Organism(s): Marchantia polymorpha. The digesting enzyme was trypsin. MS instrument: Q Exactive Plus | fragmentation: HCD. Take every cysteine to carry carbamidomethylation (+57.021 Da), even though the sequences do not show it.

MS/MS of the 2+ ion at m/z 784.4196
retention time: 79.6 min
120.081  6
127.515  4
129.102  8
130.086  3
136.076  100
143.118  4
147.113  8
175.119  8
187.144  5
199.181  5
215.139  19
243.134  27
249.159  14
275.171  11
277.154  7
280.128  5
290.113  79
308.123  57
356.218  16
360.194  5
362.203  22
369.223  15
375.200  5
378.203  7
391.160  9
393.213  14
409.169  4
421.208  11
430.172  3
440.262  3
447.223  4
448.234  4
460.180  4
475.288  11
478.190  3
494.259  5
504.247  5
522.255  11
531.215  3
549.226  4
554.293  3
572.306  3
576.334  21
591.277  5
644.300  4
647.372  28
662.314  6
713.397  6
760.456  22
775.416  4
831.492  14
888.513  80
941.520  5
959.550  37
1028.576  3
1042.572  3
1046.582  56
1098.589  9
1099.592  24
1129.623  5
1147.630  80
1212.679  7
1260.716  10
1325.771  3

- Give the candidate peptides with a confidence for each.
  GSYITSAGALATLSGAK (very high, 99%)

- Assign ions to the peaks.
  129.102	y1-H2O
130.086	y1-NH3
136.076	imm(Y)
147.113	y1
187.144	internal IT-CO
215.139	internal IT
249.159	internal YI-CO
275.171	y3
277.154	internal YI
280.128	a3
290.113	b3-H2O
308.123	b3
360.194	internal YIT-H2O
362.203	y4
378.203	internal YIT
393.213	a4
421.208	b4
475.288	y5
494.259	a5
504.247	b5-H2O
522.255	b5
576.334	y6
591.277	b6-H2O
647.372	y7
662.314	b7-H2O
760.456	y8
775.416	p-H2O^2
831.492	y9
888.513	y10
959.550	y11
1028.576	y12-H2O
1046.582	y12
1129.623	y13-H2O
1147.630	y13
1260.716	y14
Probable second peptide in the scan: IELIGTNLTTAAPPR (2+, m/z 783.95): y1 175.119, b2 243.134, b3 356.218, y3 369.223, y4 440.262, y7 713.397, y11 1098.589